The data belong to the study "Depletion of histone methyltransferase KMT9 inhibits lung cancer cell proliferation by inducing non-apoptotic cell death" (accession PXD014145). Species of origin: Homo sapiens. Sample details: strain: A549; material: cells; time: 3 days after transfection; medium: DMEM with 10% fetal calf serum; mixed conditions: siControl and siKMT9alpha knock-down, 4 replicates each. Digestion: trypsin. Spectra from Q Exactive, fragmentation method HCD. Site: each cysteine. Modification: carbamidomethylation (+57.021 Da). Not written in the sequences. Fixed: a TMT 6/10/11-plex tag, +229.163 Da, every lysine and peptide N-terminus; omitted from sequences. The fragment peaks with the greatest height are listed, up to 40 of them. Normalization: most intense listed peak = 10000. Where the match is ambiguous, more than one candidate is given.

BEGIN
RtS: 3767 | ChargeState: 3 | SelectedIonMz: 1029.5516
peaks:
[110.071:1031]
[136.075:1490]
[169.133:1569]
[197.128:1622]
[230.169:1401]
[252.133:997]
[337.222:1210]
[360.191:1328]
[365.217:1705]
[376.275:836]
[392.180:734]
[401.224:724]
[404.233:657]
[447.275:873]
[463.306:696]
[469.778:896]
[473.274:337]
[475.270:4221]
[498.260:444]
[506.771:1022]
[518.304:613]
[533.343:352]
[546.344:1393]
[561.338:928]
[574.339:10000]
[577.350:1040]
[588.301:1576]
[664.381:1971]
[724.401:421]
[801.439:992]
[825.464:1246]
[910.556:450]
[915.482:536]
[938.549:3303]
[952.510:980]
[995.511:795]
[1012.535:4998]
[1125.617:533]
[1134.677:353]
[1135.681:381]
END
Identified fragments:
110.071	immonium H
136.075	immonium Y
169.133	internal VP-CO
197.128	internal VP
230.169	tag ion
252.133	internal PPG
360.191	internal PVY
365.217	internal AVPP
376.275	y1
392.180	internal YLD
401.224	y5++
404.233	b2
447.275	a3
463.306	y2
473.274	internal LPVY
475.270	b3
498.260	y7-NH3++
506.771	y7++
546.344	a4
561.338	internal PPGLPV
574.339	b4
577.350	y3
588.301	internal PVYLD
664.381	y4
801.439	y5
825.464	b7
910.556	a8
915.482	y6
938.549	b8
995.511	y7-NH3
1012.535	y7
1125.617	y8
1134.677	b10
1135.681	b10 isotope
Peptide candidates:
1) SSAVPPGLPVYLDLCYIPNHSNSK (prob. 0.99)
Modifications: only the fixed ones
Elemental formula: C134[13C]8H222N32[15N]2O40S
Precursor error: +0.6 ppm
Intensity explained: 92%
Bond coverage: 14 of 23
From protein: Microtubule-associated protein 1B (MAP1B, P46821)
Species: Homo sapiens
Neutral mass: 3085.633 Da